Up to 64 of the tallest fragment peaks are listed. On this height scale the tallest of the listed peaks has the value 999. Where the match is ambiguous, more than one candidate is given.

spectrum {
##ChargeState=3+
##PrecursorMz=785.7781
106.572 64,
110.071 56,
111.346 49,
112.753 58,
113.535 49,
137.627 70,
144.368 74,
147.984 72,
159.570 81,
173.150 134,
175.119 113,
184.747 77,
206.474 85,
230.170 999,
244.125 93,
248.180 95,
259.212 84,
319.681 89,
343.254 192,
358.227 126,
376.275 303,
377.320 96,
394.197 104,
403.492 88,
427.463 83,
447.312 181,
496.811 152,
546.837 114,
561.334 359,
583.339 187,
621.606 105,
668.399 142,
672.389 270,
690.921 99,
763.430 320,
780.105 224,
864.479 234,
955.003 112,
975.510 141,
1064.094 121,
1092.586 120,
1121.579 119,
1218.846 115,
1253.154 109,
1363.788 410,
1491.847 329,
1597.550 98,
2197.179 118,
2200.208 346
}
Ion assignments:
y1 +K(tmt)	376.275
y2 +A	447.312
y4 +YH(ox)	763.430
y5 +T	864.479
y7 +EQ	1121.579
b1 +(tmt)-L	343.254
b4(2+) +YK(tmt)E	496.811
b5(2+) +E	561.334
b7 +LE	1363.788
b8 +Q	1491.847
b11(2+) +TYH(ox)	955.003
y3-NH3	583.339
y6-NH3	975.510
precursor-NH3(3+)	780.105
immonium H	110.071
whole tag	230.170
Leading candidate: (tmt)-LYK(tmt)EELEQTYH(ox)AK(tmt)
ID confidence: 0.75
Precursor neutral mass: 2354.312 Da

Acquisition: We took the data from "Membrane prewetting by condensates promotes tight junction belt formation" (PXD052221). Taxon: Canis lupus familiaris. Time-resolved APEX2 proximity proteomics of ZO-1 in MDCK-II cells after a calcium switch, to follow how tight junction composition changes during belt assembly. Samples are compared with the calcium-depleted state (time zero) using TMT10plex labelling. The peptides result from digestion with trypsin. Run on Orbitrap Fusion Lumos.